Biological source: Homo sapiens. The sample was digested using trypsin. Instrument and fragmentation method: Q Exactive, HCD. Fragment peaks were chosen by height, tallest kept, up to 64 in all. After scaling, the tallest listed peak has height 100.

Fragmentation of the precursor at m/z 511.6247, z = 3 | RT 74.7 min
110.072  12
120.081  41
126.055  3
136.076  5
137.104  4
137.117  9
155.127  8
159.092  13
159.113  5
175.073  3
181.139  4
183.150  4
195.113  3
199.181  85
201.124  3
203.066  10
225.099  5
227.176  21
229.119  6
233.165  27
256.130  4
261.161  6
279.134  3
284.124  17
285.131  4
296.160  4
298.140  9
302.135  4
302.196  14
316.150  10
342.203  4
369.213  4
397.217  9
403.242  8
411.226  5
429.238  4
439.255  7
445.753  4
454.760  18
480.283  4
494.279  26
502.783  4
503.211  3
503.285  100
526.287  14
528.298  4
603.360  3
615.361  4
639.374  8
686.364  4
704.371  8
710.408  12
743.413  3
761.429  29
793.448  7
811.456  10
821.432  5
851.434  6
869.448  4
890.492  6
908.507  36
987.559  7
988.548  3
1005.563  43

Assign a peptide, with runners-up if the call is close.
1) LLDSVPPTAISHFK[Label:13C(6)15N(2)] (99%)

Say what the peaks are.
immonium H at 110.072, immonium F at 120.081, y_1-H2O at 137.117, y_1 at 155.127, DS-CO internal at 175.073, PP internal at 195.113, a_2 at 199.181, IS internal at 201.124, DS internal at 203.066, SH internal at 225.099, b_2 at 227.176, LD internal at 229.119, DSV-H2O internal at 284.124, PPT internal at 296.160, LDS-H2O internal at 298.140, DSV internal at 302.135, y_2 at 302.196, LDS internal at 316.150, b_3 at 342.203, b_4-H2O at 411.226, b_4 at 429.238, y_3 at 439.255, y_8-H2O^2+ at 445.753, y_8^2+ at 454.760, PPTAI internal at 480.283, y_9-H2O^2+ at 494.279, y_9^2+ at 503.285, y_4 at 526.287, b_5 at 528.298, y_5 at 639.374, y_6 at 710.408, y_7-H2O at 793.448, y_7 at 811.456, y_8-H2O at 890.492, y_8 at 908.507, y_9-H2O at 987.559, y_9 at 1005.563

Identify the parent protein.
Nucleolar RNA helicase 2 (DDX21, Q9NR30), residues 582 to 595.

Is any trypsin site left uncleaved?
None present.